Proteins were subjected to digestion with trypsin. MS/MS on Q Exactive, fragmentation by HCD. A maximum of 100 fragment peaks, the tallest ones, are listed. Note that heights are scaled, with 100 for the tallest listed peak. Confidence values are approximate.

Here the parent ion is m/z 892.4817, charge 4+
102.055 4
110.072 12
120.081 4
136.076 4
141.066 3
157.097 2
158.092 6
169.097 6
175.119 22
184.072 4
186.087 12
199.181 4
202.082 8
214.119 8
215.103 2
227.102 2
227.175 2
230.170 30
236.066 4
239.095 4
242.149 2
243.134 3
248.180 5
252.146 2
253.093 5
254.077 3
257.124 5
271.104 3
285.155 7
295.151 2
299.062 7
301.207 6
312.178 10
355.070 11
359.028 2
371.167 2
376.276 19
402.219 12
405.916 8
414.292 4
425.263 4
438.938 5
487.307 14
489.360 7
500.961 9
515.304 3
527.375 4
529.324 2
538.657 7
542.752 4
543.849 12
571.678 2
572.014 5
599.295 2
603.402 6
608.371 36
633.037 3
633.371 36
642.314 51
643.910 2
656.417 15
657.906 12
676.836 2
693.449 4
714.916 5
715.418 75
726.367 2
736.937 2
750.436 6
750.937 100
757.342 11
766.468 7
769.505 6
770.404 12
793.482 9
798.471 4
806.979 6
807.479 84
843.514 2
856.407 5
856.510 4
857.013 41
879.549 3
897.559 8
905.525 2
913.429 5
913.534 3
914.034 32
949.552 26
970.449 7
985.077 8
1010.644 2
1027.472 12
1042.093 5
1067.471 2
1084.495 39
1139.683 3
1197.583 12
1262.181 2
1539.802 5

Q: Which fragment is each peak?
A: 175.119: y1 +R | 312.178: y2 +H | 425.263: y3 +I | 642.314: y5 +GC(cam) | 757.342: y6 +D | 856.407: y7 +V | 913.429: y8 +G | 970.449: y9 +G | 1027.472: y10 +G | 1084.495: y11 +G | 542.752: y11^2+ | 1197.583: y12 +L | 599.295: y12^2+ | 402.219: b2 +(tmt)-GD | 515.304: b3 +I | 487.307: b5^2+ +TK(tmt) | 543.849: b6^2+ +L | 608.371: b7^2+ +E | 657.906: b8^2+ +V | 715.418: b9^2+ +D | 750.937: b10^2+ +A | 807.479: b11^2+ +I | 857.013: b12^2+ +V | 914.034: b13^2+ +N | 949.552: b14^2+ +A | 985.077: b15^2+ +A | 1042.093: b16^2+ +N | 158.092: y1-NH3 | 295.151: y2-NH3 | 1067.471: y11-NH3 | 798.471: b11-H2O^2+ | 905.525: b13-NH3^2+ | 157.097: internal-GV | 184.072: internal-NS-H2O | 186.087: internal-NA | 199.181: internal-LL-CO | 202.082: internal-NS | 214.119: internal-VN | 215.103: internal-VD | 227.175: internal-LL | 243.134: internal-LE | 257.124: internal-NAA | 285.155: internal-VNA | 371.167: internal-NAAN | 102.055: E immonium | 110.072: H immonium | 230.170: whole tag

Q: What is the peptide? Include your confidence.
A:
1. (tmt)-GDITK(tmt)LEVDAIVNAANSSLLGGGGVDGC(cam)IHR [firm]

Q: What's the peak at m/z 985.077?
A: m/z 985.077 is due to b15^2+, that is, the first 15 residues (GDITKLEVDAIVNAA), charge 2+.

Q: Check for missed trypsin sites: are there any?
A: 1 altogether: after K5.